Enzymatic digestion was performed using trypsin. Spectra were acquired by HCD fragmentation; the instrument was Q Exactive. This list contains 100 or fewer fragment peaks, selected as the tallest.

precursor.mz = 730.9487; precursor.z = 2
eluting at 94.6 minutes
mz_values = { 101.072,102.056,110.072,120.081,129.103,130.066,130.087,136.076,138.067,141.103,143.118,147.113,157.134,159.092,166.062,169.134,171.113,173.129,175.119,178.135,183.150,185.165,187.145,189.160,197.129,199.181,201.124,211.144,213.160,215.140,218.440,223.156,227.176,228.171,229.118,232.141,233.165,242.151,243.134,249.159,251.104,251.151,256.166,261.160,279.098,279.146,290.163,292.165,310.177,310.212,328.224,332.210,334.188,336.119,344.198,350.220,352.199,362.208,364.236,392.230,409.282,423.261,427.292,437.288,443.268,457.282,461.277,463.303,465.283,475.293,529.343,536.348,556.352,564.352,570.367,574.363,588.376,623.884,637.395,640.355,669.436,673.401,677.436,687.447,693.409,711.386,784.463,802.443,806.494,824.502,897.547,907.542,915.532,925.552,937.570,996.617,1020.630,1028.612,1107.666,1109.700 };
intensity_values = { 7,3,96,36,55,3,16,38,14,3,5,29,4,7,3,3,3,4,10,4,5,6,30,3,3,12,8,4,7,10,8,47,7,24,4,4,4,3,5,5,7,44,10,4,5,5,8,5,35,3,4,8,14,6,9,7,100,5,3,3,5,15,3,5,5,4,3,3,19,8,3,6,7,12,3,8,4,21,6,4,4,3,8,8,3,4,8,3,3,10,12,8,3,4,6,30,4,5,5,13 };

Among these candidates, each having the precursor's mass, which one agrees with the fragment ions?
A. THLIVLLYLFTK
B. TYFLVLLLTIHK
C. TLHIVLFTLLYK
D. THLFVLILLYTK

TLHIVLFTLLYK, candidate C. b and y ions with a match: 9 for A, 1 for B, 17 for C and 6 for D.

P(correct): 99%
Identified fragments: H immonium (110.072) | F immonium (120.081) | y1-H2O (129.103) | y1-NH3 (130.087) | Y immonium (136.076) | y1 (147.113) | int. IV-CO (185.165) | a2 (187.145) | b2-H2O (197.129) | int. LL-CO (199.181) | int. IV (213.160) | b2 (215.140) | int. LH-CO (223.156) | int. LL (227.176) | int. LF-CO (233.165) | int. LH (251.151) | int. LF (261.160) | y2-H2O (292.165) | y2 (310.177) | int. TLL-H2O (310.212) | int. TLL (328.224) | b3-H2O (334.188) | int. LFT-H2O (344.198) | int. HIV (350.220) | b3 (352.199) | int. LFT (362.208) | int. LHI (364.236) | y3 (423.261) | a4 (437.288) | int. VLFT (461.277) | int. LHIV (463.303) | b4 (465.283) | int. LFTL (475.293) | y4 (536.348) | b5 (564.352) | y10++ (623.884) | y5 (637.395) | b6 (677.436) | y6 (784.463) | b7-H2O (806.494) | b7 (824.502) | y7 (897.547) | b8-H2O (907.542) | b8 (925.552) | y8 (996.617) | b9-H2O (1020.630) | y9 (1109.700)